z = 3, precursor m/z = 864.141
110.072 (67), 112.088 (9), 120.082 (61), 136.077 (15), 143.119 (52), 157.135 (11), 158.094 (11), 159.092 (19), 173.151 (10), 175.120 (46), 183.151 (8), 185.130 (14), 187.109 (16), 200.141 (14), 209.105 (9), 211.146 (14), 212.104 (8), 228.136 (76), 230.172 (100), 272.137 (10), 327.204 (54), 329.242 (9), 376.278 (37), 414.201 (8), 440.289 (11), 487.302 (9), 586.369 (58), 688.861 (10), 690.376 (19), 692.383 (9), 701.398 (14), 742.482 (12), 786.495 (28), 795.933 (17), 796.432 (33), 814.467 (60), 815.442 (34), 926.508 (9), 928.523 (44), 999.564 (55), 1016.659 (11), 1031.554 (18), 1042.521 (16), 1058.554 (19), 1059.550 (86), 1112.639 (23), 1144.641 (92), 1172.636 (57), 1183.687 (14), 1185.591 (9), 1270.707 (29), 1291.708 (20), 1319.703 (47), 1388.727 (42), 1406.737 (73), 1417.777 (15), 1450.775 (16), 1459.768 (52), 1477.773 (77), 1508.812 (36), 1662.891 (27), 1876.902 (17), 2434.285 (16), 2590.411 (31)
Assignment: [TMT6plex]-VVRDDMNIFSALALNDVVVNR selected as M+1 (90%)
Elemental formula: C110[13C]4H190N31[15N]O34S; Intensity explained: 70%; Neutral mass: 2589.401 Da (M+1 peak)
Assignments: 230.172 is intact tag, 1144.641 is a8, 1059.550 is b7, 1477.773 is b11, 228.136 is int(NI), 1406.737 is b10, 120.082 is immonium F, 814.467 is b5, 586.369 is y5, 1172.636 is b8, 999.564 is y9, 1459.768 is b11-H2O, 1319.703 is b9, 175.120 is y1, 928.523 is y8, 1388.727 is b10-H2O, 815.442 is y7, 796.432 is b12^2+i, 1270.707 is y12, 1112.639 is y10, 1291.708 is a9, 1031.554 is a7, 795.933 is b12^2, 1042.521 is b7-NH3, 1417.777 is y13, 185.130 is int(AL), 1183.687 is y11, 200.141 is int(NI-CO), 701.398 is y6, 157.135 is int(AL-CO), 158.094 is y1-NH3, 272.137 is y2-NH3, 487.302 is y4, 329.242 is b1, 112.088 is immonium R-NH3, 414.201 is int(ALND)

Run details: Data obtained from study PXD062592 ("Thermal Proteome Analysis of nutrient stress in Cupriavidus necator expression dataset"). The sample is from Cupriavidus necator H16. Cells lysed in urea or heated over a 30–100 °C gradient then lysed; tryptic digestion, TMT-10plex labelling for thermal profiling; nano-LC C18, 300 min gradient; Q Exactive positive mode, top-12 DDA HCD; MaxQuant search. Proteins were proteolysed with trypsin. The instrument was Q Exactive. These are deconvoluted peaks, so an ion of higher charge, the precursor included, can appear at its 1+ m/z.